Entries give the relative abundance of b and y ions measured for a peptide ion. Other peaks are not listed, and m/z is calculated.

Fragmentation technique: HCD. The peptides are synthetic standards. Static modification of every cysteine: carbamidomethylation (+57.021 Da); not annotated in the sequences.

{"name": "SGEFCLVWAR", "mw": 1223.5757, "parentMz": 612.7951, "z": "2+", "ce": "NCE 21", "mzs": [145.061, 175.119, 246.156, 274.103, 402.713, 421.172, 432.235, 476.247, 531.304, 540.768, 569.279, 581.202, 644.388, 694.286, 793.355, 804.419, 951.487, 979.434, 1050.471, 1080.530], "intensities": [13, 14, 34, 51, 2, 24, 100, 29, 55, 12, 5, 19, 49, 25, 44, 73, 54, 12, 7, 4], "label": ["b2", "y1", "y2", "b3", "y6++", "b4", "y3", "y7++", "y4", "y8++", "y9++", "b5", "y5", "b6", "b7", "y6", "y7", "b8", "b9", "y8"]}

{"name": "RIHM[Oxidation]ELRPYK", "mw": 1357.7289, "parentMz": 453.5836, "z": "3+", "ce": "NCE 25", "mzs": [147.113, 204.129, 270.192, 277.647, 338.711, 342.168, 398.710, 403.232, 407.229, 407.251, 476.761, 525.287, 545.279, 554.287, 563.330, 601.821, 606.819, 676.414, 683.329, 805.457, 952.492], "intensities": [32, 23, 8, 27, 59, 25, 4, 2, 8, 55, 56, 4, 8, 1, 12, 4, 100, 19, 16, 16, 5], "label": ["y1", "b3++", "b2", "b4++", "y5++", "b5++", "b6++", "y6++", "y3", "b3", "b7++", "b8++", "y8++", "b4", "y4", "y9++", "b9++", "y5", "b5", "y6", "y7"]}

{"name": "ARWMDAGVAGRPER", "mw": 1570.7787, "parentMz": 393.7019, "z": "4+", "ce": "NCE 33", "mzs": [175.119, 228.146, 304.162, 307.672, 330.650, 343.191, 392.725, 401.214, 414.225, 421.236, 456.754, 514.268, 545.265, 614.337, 660.292, 685.374, 731.329, 788.351], "intensities": [32, 16, 1, 14, 3, 100, 29, 24, 7, 95, 50, 27, 11, 1, 48, 6, 3, 13], "label": ["y1", "b2", "y2", "y5++", "b5++", "y6++", "y7++", "y3", "b3", "y8++", "y9++", "y10++", "b4", "y5", "b5", "y6", "b6", "b7"]}

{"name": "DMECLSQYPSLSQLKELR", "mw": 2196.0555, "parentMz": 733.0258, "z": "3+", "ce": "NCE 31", "mzs": [175.119, 247.075, 288.203, 376.117, 417.246, 437.261, 493.803, 536.148, 537.319, 545.341, 585.846, 649.232, 658.425, 667.377, 731.407, 736.264, 774.923, 786.483, 831.465, 873.515, 911.480, 976.001, 986.599, 1073.631, 1170.684, 1333.747, 1461.806, 1548.838], "intensities": [10, 39, 19, 24, 9, 4, 5, 10, 7, 9, 100, 4, 7, 55, 9, 2, 55, 8, 19, 21, 14, 7, 5, 12, 81, 15, 2, 4], "label": ["y1", "b2", "y2", "b3", "y3", "y7++", "y8++", "b4", "y9++", "y4", "y10++", "b5", "y5", "y11++", "y12++", "b6", "y13++", "y6", "y14++", "y7", "y15++", "y16++", "y8", "y9", "y10", "y11", "y12", "y13"]}

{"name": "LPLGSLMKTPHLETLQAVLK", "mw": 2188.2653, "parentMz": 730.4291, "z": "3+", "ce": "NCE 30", "mzs": [147.113, 211.144, 260.197, 324.228, 359.265, 381.250, 430.302, 451.271, 468.282, 576.343, 588.334, 624.869, 644.876, 675.393, 709.397, 712.406, 739.440, 759.921, 772.493, 804.961, 816.463, 861.503, 880.492, 901.535, 905.019, 916.011, 933.529, 941.549, 965.545, 990.072, 1014.619, 1038.602, 1151.678, 1248.731, 1349.779], "intensities": [42, 89, 39, 13, 5, 11, 8, 5, 8, 13, 26, 29, 11, 13, 5, 8, 13, 11, 24, 24, 5, 29, 21, 37, 21, 37, 100, 5, 24, 74, 34, 13, 5, 42, 13], "label": ["y1", "b2", "y2", "b3", "y3", "b4", "y4", "y8++", "b5", "y10++", "b11++", "y11++", "b12++", "y12++", "b13++", "b7", "y13++", "b14++", "y7", "y14++", "b15++", "y15++", "b16++", "y8", "y16++", "b17++", "y17++", "b9", "b18++", "y18++", "y9", "b10", "y10", "y11", "y12"]}

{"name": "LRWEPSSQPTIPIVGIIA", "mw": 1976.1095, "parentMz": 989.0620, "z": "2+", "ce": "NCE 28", "mzs": [203.139, 316.223, 373.245, 472.313, 585.314, 591.799, 648.341, 682.450, 696.867, 753.409, 769.399, 802.943, 831.454, 856.431, 887.996, 944.538, 984.490, 993.634, 1182.590, 1295.674, 1392.810, 1505.811, 1604.880, 1661.901, 1774.985], "intensities": [19, 2, 3, 7, 11, 3, 14, 41, 16, 8, 1, 12, 54, 2, 24, 9, 28, 6, 6, 100, 2, 11, 8, 9, 3], "label": ["y2", "y3", "y4", "y5", "b4", "b10++", "b11++", "y7", "b12++", "b13++", "b6", "b14++", "b15++", "b7", "b16++", "b17++", "b8", "y10", "b10", "b11", "y14", "b13", "b14", "b15", "b16"]}

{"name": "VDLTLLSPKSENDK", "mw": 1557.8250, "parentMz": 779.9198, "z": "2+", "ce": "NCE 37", "mzs": [147.113, 215.103, 262.140, 328.187, 376.183, 409.206, 429.234, 452.722, 505.225, 542.318, 565.806, 592.257, 616.330, 720.352, 817.405, 904.437, 1017.521, 1130.605, 1231.653], "intensities": [17, 35, 9, 31, 16, 3, 27, 13, 10, 8, 3, 46, 5, 17, 100, 79, 54, 24, 18], "label": ["y1", "b2", "y2", "b3", "y3", "y7++", "b4", "y8++", "y4", "b5", "y10++", "y5", "y11++", "y6", "y7", "y8", "y9", "y10", "y11"]}

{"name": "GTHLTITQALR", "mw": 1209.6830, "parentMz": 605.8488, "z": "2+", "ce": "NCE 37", "mzs": [159.076, 175.119, 288.203, 296.135, 359.240, 409.219, 487.299, 510.267, 526.814, 588.346, 623.351, 701.430, 802.478, 915.562, 1052.621], "intensities": [3, 19, 3, 55, 3, 6, 6, 4, 7, 22, 1, 28, 100, 62, 3], "label": ["b2", "y1", "y2", "b3", "y3", "b4", "y4", "b5", "y9++", "y5", "b6", "y6", "y7", "y8", "y9"]}

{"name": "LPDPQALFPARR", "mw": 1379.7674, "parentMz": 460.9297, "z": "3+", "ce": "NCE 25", "mzs": [211.144, 250.159, 326.171, 415.753, 479.783, 499.310, 528.309, 585.823, 622.320, 634.349], "intensities": [3, 2, 4, 2, 2, 3, 100, 31, 2, 63], "label": ["b2", "y4++", "b3", "y7++", "y8++", "y4", "y9++", "y10++", "b6", "y11++"]}